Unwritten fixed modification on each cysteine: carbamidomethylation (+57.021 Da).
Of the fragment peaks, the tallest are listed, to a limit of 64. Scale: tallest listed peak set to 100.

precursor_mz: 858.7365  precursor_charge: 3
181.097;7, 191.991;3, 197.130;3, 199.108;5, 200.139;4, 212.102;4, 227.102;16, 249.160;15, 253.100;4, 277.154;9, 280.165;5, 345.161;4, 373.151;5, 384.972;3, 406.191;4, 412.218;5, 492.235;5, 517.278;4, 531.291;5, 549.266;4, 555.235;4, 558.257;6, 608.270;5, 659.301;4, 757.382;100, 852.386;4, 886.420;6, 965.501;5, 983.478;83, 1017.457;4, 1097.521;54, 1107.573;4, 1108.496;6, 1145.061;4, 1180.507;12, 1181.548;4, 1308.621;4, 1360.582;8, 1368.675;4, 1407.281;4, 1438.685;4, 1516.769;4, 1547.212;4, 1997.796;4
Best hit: none found
Observed mass: 2573.188 Da

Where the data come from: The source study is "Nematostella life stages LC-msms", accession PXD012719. organism=Nematostella vectensis. Proteolytic enzyme: trypsin. Instrument = Q Exactive. Multiply charged fragments may be listed at their singly charged m/z, since the data were charge-deconvoluted.